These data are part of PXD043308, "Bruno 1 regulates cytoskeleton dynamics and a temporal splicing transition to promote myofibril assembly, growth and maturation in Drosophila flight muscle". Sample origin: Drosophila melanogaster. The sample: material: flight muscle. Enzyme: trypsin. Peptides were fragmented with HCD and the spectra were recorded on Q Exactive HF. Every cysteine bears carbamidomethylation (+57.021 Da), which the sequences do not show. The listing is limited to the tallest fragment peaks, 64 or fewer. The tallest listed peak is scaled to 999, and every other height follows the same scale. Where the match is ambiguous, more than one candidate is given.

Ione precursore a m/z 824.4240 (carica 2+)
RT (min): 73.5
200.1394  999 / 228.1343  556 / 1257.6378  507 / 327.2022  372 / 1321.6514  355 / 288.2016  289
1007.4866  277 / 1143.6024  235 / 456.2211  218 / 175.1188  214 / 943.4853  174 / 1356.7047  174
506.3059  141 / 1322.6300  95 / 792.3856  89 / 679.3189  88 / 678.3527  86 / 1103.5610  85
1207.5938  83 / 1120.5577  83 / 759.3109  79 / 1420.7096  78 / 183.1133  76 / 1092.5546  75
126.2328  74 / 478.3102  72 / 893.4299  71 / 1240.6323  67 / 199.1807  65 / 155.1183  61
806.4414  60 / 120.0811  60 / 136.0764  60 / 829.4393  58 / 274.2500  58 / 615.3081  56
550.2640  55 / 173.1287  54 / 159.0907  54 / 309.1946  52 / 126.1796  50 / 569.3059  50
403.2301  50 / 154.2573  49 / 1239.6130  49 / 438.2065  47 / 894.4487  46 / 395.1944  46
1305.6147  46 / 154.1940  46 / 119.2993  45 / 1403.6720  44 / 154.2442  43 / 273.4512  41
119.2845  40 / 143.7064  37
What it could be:
* NLVNSLNTLEM[Oxidation]DLR, 0.99
PTMs: oxidation on M11
Monoisotopic mass: 1646.8298 Da
Error: +2.2 ppm
Explained intensity: 71%
Cleavages seen: 12 of 13
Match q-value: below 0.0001
Protein: Probable prefoldin subunit 2 (Pfdn2, Q9VTE5)
Location: 28-41
Organism: Drosophila melanogaster
Assignments:
200.1394  999 "a2" / 228.1343  556 "b2" / 1257.6378  507 "y11-CH4SO" / 327.2022  372 "b3" / 1321.6514  355 "y11" / 288.2016  289 "y2"
1007.4866  277 "y8" / 1143.6024  235 "y10-CH4SO" / 456.2211  218 "none" / 175.1188  214 "y1" / 943.4853  174 "y8-CH4SO" / 1356.7047  174 "y12-CH4SO"
506.3059  141 "none" / 1322.6300  95 "none" / 792.3856  89 "y6" / 679.3189  88 "y5" / 678.3527  86 "none" / 1103.5610  85 "y9-NH3"
1207.5938  83 "y10" / 1120.5577  83 "y9" / 759.3109  79 "none" / 1420.7096  78 "y12" / 183.1133  76 "none" / 1092.5546  75 "none"
126.2328  74 "none" / 478.3102  72 "none" / 893.4299  71 "y7" / 1240.6323  67 "none" / 199.1807  65 "none" / 155.1183  61 "none"
806.4414  60 "none" / 120.0811  60 "none" / 136.0764  60 "none" / 829.4393  58 "y7-CH4SO" / 274.2500  58 "none" / 615.3081  56 "y5-CH4SO"
550.2640  55 "y4" / 173.1287  54 "none" / 159.0907  54 "none" / 309.1946  52 "b3-H2O" / 126.1796  50 "none" / 569.3059  50 "none"
403.2301  50 "y3" / 154.2573  49 "none" / 1239.6130  49 "none" / 438.2065  47 "none" / 894.4487  46 "none" / 395.1944  46 "none"
1305.6147  46 "none" / 154.1940  46 "none" / 119.2993  45 "none" / 1403.6720  44 "y12-NH3" / 154.2442  43 "none" / 273.4512  41 "none"
119.2845  40 "none" / 143.7064  37 "none"